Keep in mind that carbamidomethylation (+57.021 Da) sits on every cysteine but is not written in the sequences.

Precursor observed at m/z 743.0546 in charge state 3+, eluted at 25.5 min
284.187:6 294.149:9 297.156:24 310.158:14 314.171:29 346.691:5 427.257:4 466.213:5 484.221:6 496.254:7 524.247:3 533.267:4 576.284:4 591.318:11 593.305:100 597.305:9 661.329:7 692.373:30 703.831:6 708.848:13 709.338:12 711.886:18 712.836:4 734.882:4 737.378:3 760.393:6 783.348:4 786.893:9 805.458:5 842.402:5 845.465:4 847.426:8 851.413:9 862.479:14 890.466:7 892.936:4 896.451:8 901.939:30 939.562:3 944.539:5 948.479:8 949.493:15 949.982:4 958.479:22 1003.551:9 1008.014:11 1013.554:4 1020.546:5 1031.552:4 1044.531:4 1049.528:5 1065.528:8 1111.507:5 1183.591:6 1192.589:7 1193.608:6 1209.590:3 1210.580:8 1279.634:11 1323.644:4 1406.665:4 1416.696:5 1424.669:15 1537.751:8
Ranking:
1. AGAGAHPLLGVSFTTSVQQETR - strong
Mods: none
Chemical formula: C96H155N29O32
Calculated mass: 2226.1393 Da
Bonds covered: 9 of 21
Source protein: Polyketide synthase type I (MXAN_4526, Q1D3S9)
Observed mass: 2226.142 Da
Order not fixed by the main ion series: A1-G10, Q19-R22
Peak assignments: 533.267 [y_4], 661.329 [y_5], 737.378 [p-NH3 3+], 760.393 [y_6], 845.465 [b_10], 847.426 [y_7], 944.539 [b_11], 948.479 [y_8], 1013.554 [b_12-H2O], 1031.552 [b_12], 1049.528 [y_9]

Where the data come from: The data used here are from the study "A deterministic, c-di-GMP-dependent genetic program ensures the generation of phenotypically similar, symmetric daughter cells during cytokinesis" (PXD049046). The sample analysed here came from Myxococcus xanthus. The sample: material: cells; treatment: biotin 100 µM and cephalexin 35 µg/ml; time: 4 h; medium: 1% CTT liquid medium; extract: streptavidin enrichment of biotinylated proteins, on-bead tryptic digest. Proteins were subjected to digestion with trypsin. The measurements used Orbitrap Exploris 480 as the mass spectrometer and HCD for fragmentation.